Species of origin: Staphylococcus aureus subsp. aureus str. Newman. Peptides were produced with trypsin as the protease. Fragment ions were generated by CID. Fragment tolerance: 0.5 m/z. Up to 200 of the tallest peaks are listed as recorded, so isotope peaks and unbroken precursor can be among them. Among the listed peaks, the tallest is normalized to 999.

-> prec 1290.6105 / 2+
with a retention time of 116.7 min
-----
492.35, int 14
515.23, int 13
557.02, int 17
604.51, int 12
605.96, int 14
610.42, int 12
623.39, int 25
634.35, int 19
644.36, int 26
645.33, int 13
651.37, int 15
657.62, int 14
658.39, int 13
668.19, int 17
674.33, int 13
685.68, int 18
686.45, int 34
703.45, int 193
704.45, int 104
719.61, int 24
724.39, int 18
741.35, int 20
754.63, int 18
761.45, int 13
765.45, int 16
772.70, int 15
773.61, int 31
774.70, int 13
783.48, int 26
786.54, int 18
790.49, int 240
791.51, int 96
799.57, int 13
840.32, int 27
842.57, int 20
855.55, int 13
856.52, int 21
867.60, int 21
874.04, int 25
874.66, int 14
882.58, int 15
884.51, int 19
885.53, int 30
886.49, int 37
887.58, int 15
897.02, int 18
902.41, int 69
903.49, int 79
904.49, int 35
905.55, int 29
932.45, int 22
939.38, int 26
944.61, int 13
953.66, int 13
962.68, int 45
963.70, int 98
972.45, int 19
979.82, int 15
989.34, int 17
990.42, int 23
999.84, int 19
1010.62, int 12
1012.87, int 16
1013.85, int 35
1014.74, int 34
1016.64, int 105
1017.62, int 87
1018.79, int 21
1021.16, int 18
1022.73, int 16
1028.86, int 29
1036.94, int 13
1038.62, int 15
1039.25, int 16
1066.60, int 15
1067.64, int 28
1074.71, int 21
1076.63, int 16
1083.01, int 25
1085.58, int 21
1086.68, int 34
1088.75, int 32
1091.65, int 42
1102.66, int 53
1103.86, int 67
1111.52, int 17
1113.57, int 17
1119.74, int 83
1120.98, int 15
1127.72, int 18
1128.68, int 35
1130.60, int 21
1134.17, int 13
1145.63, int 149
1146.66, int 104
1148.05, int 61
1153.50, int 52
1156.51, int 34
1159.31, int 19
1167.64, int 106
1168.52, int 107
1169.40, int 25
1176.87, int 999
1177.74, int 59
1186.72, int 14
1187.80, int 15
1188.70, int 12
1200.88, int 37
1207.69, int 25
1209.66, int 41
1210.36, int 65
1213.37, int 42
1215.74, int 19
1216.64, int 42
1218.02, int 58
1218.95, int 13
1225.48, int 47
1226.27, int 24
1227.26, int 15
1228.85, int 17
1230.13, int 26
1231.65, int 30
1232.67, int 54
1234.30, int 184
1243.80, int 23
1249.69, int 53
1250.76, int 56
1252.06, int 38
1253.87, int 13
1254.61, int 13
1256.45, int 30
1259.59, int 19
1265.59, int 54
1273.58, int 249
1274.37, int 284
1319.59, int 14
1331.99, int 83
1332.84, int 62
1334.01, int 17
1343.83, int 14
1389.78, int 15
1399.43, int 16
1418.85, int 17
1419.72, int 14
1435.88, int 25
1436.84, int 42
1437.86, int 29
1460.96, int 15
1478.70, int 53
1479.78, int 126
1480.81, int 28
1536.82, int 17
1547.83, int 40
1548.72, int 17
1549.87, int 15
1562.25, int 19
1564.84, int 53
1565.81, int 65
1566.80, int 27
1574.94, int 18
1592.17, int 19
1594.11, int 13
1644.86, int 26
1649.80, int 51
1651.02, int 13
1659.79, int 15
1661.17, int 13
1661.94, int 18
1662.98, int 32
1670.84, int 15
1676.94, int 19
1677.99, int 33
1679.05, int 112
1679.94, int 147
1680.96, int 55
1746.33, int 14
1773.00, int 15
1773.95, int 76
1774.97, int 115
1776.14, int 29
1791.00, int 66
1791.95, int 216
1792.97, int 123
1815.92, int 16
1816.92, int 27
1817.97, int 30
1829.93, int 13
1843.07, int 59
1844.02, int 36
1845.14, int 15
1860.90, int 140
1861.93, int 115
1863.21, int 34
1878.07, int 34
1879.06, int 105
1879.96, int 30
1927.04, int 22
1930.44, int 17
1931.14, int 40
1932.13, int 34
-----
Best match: NNGGGHLN[+0.9840]HSLFWELLSPNSEEK
ID confidence: 0.75
Other possibilities: another sequence or form, probability 0.25
Neutral mass: 2579.206 Da
Annotation:
- y6-NH3, 686.45
- y6, 703.45
- y6 13C, 704.45
- y7, 790.49
- y7 13C, 791.51
- y8-NH3, 886.49
- y8-NH3 13C, 887.58
- b9, 902.41
- y8, 903.49
- y8 13C, 904.49
- y9, 1016.64
- y9 13C, 1017.62
- b11-NH3, 1085.58
- b11, 1102.66
- y19²⁺, 1119.74
- y10-NH3, 1128.68
- y10, 1145.63
- y10 13C, 1146.66
- y21-H2O²⁺, 1167.64
- y21²⁺, 1176.87
- b12-H2O, 1231.65
- b12-NH3, 1232.67
- b12, 1249.69
- b13, 1435.88
- b14-NH3, 1547.83
- b14-NH3 13C, 1548.72
- b14, 1564.84
- b15, 1677.99
- y14, 1679.05
- b16-NH3, 1773.95
- b16, 1791.00
- b17-NH3, 1860.90
- b17-NH3 13C, 1861.93
- b17, 1878.07